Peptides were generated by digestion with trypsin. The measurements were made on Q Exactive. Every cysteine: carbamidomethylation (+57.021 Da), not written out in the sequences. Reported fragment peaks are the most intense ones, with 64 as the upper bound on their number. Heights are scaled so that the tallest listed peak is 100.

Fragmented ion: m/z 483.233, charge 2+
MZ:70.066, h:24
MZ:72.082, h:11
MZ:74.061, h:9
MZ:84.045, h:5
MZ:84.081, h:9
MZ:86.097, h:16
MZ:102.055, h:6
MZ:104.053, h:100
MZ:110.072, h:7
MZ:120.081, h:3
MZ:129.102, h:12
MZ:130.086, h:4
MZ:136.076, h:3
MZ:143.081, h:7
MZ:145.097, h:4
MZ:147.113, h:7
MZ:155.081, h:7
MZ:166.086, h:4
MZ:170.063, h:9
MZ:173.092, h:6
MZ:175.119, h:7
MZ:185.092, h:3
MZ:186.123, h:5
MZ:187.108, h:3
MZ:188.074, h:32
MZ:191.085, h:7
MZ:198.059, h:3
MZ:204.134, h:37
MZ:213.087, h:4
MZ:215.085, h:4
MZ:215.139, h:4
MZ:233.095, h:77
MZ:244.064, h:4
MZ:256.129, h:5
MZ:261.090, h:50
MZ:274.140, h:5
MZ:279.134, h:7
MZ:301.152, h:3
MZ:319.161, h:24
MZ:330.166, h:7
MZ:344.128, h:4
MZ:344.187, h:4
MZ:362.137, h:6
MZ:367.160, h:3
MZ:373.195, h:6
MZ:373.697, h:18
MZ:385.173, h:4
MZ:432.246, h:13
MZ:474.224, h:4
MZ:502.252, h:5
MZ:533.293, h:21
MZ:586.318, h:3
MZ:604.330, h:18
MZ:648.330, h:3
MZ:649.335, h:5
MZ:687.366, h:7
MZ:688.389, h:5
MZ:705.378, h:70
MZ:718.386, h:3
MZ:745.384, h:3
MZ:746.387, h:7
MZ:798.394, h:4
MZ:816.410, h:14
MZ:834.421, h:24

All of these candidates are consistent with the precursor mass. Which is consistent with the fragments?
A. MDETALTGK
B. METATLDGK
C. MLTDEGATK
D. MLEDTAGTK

Choice B, METATLDGK.

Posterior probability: 99%
Fragment ions: {"74.061": "imm(T)", "84.045": "imm(E-H2O)", "84.081": "imm(K-NH3)", "86.097": "imm(L/I)", "102.055": "imm(E)", "104.053": "imm(M)", "129.102": "y1-H2O", "130.086": "y1-NH3", "145.097": "internal TA-CO", "147.113": "y1", "155.081": "internal TA-H2O", "173.092": "internal TA", "186.123": "y2-H2O", "187.108": "y2-NH3", "204.134": "y2", "215.139": "internal TL", "233.095": "a2", "256.129": "internal TAT-H2O", "261.090": "b2", "274.140": "internal TAT", "301.152": "y3-H2O", "319.161": "y3", "330.166": "internal TLD", "344.128": "b3-H2O", "344.187": "y7-H2O++", "362.137": "b3", "432.246": "y4", "474.224": "precursor-H2O++", "533.293": "y5", "586.318": "y6-H2O", "604.330": "y6", "687.366": "y7-H2O", "705.378": "y7", "816.410": "y8-H2O", "834.421": "y8"}